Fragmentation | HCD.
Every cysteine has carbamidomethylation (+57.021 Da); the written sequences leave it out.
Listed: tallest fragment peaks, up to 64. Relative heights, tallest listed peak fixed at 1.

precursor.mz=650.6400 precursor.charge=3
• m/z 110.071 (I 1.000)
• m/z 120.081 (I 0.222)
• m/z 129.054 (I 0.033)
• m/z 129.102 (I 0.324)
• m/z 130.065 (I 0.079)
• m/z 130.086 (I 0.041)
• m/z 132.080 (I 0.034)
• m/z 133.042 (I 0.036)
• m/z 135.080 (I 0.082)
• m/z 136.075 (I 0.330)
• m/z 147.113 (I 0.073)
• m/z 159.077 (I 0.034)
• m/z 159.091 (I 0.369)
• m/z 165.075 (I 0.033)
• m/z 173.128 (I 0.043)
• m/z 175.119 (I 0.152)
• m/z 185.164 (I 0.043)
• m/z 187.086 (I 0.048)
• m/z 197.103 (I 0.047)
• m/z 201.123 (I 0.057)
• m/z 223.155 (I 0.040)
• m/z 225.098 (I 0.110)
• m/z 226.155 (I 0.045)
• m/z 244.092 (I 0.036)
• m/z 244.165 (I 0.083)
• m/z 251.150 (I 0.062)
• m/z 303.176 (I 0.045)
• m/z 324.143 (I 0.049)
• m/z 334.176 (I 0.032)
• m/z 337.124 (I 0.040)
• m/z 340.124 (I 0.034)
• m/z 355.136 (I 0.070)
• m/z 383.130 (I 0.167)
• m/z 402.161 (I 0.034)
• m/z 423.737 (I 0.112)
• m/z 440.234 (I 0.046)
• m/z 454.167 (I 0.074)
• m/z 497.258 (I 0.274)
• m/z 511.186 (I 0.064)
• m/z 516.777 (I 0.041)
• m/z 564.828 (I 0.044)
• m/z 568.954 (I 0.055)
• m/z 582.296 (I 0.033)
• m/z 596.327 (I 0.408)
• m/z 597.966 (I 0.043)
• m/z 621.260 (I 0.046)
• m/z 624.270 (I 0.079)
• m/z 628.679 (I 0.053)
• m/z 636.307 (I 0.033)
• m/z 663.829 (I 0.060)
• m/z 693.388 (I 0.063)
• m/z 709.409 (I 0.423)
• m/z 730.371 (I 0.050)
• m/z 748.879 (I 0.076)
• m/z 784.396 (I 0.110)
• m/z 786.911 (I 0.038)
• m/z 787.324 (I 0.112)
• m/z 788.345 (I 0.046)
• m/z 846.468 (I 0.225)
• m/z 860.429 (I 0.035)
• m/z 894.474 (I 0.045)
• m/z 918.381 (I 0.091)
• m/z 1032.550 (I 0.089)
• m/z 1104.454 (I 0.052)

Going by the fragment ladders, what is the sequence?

Precursor neutral mass is 1948.898 Da (m/z 650.6400, charge state 3+).

Here is the y series, read from the C-terminus and starting from water plus a proton (19.018):
y1 175.119: +156.101 = R
y2 303.176: +128.057 = Q
y3 440.234: +137.058 = H
y4 497.258: +57.024 = G
y5 596.327: +99.069 = V
y6 709.409: +113.082 = L/I
y7 846.468: +137.059 = H
y8 1032.550: +186.082 = W
From: last y ion; to: whole peptide (MH+); difference: 917.36 = an open gap

With a proton (1.007) as the starting point, the b ladder from the N-terminus reads:
b ion 383.130: +382.123 = an open gap
b ion 454.167: +71.037 = A
b ion 511.186: +57.019 = G
b ion 624.270: +113.084 = L/I
b ion 918.381: +294.111 = a gap (could be F + M(+15.99), or M + Y, in either order)
b ion 1104.454: +186.073 = W

That gives <gap 382.123>AGL<gap 294.111>WHLVGHQR; these steps do not settle the rest. Each L may be isoleucine.

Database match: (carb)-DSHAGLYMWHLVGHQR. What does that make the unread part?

382.123 = (carb)-DSH (calculated 382.124)
294.111 = YM (calculated 294.104)
The peptide's calculated mass is 1948.911 Da.

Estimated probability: 90%
Assigned peaks: 110.071 [Imm-H]; 709.409 [y6]; 596.327 [y5]; 159.091 [Imm-W]; 136.075 [Imm-Y]; 497.258 [y4]; 846.468 [y7]; 383.130 [b3]; 175.119 [y1]; 423.737 [y7++]; 225.098 [int. SH]; 784.396 [y13++]; 918.381 [b8]; 1032.550 [y8]; 624.270 [b6]; 748.879 [y12++]; 454.167 [b4]; 355.136 [a3]; 511.186 [b5]; 251.150 [int. HL]; 663.829 [y10++]; 568.954 [y14+++]; 1104.454 [b9]; 324.143 [int. WH]; 197.103 [int. SH-CO]; 621.260 [b10++]; 440.234 [y3]; 303.176 [y2]; 597.966 [y15+++]; 516.777 [y8++]; 223.155 [int. HL-CO]; 582.296 [y9++]; 334.176 [int. GLY]